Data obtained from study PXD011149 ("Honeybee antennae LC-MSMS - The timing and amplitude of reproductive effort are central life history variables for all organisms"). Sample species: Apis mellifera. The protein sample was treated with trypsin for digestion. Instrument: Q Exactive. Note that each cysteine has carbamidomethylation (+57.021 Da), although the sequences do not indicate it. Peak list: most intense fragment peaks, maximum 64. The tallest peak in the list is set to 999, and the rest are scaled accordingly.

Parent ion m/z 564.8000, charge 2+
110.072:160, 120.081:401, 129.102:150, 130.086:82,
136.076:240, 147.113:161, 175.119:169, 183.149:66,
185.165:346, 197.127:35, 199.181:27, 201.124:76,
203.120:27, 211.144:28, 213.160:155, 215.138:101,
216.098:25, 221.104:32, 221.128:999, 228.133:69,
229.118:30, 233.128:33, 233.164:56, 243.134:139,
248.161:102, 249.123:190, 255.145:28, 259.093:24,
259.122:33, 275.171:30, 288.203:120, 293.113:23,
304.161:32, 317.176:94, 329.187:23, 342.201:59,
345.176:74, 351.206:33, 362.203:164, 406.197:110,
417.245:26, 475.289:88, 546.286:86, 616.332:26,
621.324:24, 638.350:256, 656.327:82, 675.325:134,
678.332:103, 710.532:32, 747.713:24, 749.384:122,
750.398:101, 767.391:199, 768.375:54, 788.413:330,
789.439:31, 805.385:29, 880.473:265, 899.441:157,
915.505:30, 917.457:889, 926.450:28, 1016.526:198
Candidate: TFLEYLNTK
Probability correct: 0.99
Other possibilities: none found
Formula: C53H81N11O16; Explained intensity: 49%; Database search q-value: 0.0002; Observed mass: 1127.585 Da; Residues whose order the peaks leave open: T1-F2
Assignments: 221.128 [a2], 120.081 [imm F], 880.473 [y7], 638.350 [y5], 136.076 [imm Y], 767.391 [b6], 249.123 [b2], 362.203 [b3], 147.113 [y1], 129.102 [y1-H2O], 243.134 [internal LE], 749.384 [b6-H2O], 406.197 [internal LEY], 248.161 [y2], 215.138 [internal LE-CO], 475.289 [y4], 130.086 [y1-NH3], 345.176 [y3-NH3], 228.133 [internal LN], 216.098 [internal NT], 621.324 [y5-NH3], 293.113 [internal EY]